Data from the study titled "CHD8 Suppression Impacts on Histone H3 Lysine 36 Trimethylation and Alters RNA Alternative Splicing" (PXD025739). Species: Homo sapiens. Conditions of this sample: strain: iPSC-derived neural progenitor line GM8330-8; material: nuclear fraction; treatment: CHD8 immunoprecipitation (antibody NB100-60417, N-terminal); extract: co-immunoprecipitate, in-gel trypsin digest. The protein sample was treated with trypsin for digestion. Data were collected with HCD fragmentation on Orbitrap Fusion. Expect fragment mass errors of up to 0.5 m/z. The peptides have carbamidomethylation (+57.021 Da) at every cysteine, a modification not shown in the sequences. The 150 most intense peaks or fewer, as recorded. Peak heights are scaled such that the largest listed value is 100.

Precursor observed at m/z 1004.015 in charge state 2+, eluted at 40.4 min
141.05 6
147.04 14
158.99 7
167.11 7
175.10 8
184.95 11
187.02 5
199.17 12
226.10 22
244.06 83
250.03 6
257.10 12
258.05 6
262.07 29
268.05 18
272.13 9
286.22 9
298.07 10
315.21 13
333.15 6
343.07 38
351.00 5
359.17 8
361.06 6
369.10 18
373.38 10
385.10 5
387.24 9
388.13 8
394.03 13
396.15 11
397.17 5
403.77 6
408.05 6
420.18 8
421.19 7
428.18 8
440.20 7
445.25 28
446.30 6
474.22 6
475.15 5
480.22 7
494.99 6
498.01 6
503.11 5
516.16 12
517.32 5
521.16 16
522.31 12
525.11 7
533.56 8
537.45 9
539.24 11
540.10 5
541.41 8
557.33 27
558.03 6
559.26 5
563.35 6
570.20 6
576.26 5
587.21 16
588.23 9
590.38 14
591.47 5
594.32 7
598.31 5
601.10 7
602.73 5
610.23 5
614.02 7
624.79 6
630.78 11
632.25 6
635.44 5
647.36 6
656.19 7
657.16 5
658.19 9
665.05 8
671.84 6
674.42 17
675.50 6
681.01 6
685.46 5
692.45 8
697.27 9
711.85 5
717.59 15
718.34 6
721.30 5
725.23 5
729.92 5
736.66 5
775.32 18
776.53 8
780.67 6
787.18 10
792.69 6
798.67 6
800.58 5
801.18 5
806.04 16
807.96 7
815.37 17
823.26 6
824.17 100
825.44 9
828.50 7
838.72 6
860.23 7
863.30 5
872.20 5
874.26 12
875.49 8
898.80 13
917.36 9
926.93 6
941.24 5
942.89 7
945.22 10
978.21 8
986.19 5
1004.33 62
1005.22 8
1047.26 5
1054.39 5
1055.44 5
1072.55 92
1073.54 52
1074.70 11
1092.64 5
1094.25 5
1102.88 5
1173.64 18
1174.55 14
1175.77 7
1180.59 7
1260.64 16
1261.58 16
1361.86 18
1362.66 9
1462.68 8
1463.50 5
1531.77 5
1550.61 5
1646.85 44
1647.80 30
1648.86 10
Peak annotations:
mz,ion
445.25,y4
516.16,y5
674.42,y7
775.32,y8
1072.55,y11
1173.64,y12
1260.64,y13
630.78,y13²⁺
1462.68,y15
1646.85,y17
824.17,y17²⁺
175.10,b2
262.07,b3
361.06,b4
257.10,y2-H2O
428.18,y4-NH3
1531.77,y16-H2O
244.06,b3-H2O
343.07,b4-H2O
440.20,b5-H2O
917.36,b10-H2O
333.15,a4
147.04,y1 or a2
587.21,y6 or y12²⁺
446.30,y4+i
675.50,y7+i
1073.54,y11+i
1174.55,y12+i
1261.58,y13+i
1463.50,y15+i
1647.80,y17+i
What it could be:
- SSSVPSTTSTPTVTSAAGLQK | 99%
PTMs: none
Calculated monoisotopic mass: 2006.0168 Da
Share of listed intensity explained: 43%
Bond coverage: 11 of 20
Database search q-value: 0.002